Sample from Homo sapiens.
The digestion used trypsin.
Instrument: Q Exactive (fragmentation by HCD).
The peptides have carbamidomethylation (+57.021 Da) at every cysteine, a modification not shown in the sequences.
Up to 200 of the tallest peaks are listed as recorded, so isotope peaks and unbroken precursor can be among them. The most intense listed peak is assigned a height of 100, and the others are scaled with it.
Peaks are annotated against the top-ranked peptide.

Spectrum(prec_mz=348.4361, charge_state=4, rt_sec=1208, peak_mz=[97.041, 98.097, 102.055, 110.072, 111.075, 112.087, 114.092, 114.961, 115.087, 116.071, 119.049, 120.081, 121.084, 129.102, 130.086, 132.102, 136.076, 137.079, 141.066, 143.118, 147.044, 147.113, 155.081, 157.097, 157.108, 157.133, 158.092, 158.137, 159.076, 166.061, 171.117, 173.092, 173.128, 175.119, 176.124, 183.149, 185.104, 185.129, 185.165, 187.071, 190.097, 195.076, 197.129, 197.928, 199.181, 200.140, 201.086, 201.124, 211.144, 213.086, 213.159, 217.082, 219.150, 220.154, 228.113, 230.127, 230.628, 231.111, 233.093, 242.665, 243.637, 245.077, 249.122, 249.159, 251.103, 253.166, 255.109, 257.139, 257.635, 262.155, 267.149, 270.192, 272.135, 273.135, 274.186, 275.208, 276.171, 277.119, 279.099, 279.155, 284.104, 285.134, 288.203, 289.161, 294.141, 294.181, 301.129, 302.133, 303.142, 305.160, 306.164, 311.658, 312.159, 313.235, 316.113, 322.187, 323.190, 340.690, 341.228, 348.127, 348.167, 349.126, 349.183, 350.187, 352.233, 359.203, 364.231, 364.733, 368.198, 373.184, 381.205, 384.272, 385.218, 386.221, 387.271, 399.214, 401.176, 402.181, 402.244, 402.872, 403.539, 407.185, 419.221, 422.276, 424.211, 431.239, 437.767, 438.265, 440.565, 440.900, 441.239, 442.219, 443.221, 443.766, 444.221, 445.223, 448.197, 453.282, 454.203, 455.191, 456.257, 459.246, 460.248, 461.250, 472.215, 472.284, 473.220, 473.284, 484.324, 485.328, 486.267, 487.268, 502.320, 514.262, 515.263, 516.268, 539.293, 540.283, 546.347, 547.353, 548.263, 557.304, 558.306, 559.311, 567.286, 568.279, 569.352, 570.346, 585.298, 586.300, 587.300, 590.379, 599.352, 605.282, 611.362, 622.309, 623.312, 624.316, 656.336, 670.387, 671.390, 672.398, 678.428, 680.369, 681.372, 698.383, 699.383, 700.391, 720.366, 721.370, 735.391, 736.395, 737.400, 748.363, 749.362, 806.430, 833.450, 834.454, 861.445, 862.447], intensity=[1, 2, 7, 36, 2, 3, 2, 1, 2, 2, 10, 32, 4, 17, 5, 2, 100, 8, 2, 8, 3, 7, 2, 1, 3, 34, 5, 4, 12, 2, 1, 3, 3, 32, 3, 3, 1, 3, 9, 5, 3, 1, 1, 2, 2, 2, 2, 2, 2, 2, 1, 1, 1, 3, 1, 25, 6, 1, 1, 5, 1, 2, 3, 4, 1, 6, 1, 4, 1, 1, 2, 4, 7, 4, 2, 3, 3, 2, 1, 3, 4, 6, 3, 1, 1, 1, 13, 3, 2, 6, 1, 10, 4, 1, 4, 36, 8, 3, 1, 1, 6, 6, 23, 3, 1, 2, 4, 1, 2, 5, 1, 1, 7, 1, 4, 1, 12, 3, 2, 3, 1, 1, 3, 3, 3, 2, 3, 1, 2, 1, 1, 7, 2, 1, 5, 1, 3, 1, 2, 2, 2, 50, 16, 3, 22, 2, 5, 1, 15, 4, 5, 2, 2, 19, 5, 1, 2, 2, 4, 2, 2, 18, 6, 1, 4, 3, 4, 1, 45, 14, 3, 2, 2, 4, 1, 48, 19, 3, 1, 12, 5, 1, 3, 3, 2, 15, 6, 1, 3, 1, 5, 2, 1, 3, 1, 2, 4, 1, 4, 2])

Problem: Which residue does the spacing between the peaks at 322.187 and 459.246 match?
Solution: The residue matching the gap of 137.059 is histidine (H), residue mass 137.059.

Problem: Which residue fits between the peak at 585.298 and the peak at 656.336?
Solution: The difference is 71.038, which corresponds to alanine (A), residue mass 71.037.

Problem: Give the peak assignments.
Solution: 175.119 (y1+ +R); 322.187 (y2+ +F); 459.246 (y3+ +H); 230.127 (y3++); 622.309 (y4+ +Y); 311.658 (y4++); 735.391 (y5+ +I); 368.198 (y5++); 806.430 (y6+ +A); 402.872 (y9+++ +RDE); 440.565 (y10+++ +I); 185.129 (b2+ +AI); 341.228 (b3+ +R); 171.117 (b3++); 456.257 (b4+ +D); 585.298 (b5+ +E); 656.336 (b6+ +A); 157.108 (y1-H2O+); 158.092 (y1-NH3+); 305.160 (y2-NH3+); 441.239 (y3-H2O+); 442.219 (y3-NH3+); 605.282 (y4-NH3+); 303.142 (y4-NH3++); 567.286 (b5-H2O+); 157.133 (a2+); 313.235 (a3+); 557.304 (a5+); 173.092 (int EA-CO); 201.086 (int EA); 217.082 (int DE-CO); 245.077 (int DE); 257.139 (int HF-CO); 270.192 (int IR); 272.135 (int RD); 273.135 (int YH-CO); 285.134 (int HF); 301.129 (int YH); 316.113 (int DEA); 385.218 (int IRD); 401.176 (int RDE); 448.197 (int YHF); 472.215 (int RDEA); 514.262 (int IRDE); 102.055 (imm. E); 110.072 (imm. H); 112.087 (imm. R-NH3); 120.081 (imm. F); 136.076 (imm. Y); 111.075 (imm. H isotope); 121.084 (imm. F isotope); 137.079 (imm. Y isotope); 158.137 (a2+ isotope); 176.124 (y1+ isotope); 230.628 (y3++ isotope); 302.133 (int YH isotope); 306.164 (y2-NH3+ isotope); 312.159 (y4++ isotope); 323.190 (y2+ isotope); 386.221 (int IRD isotope); 402.181 (int RDE isotope); 440.900 (y10+++ isotope); 443.221 (y3-NH3+ isotope); 460.248 (y3+ isotope); 461.250 (y3+ 2nd isotope); 473.220 (int RDEA isotope); 515.263 (int IRDE isotope); 516.268 (int IRDE 2nd isotope); 558.306 (a5+ isotope); 559.311 (a5+ 2nd isotope); 586.300 (b5+ isotope); 587.300 (b5+ 2nd isotope); 623.312 (y4+ isotope); 624.316 (y4+ 2nd isotope); 736.395 (y5+ isotope); 737.400 (y5+ 2nd isotope)

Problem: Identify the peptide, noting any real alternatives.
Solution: {"AIRDEAIYHFR": 0.99}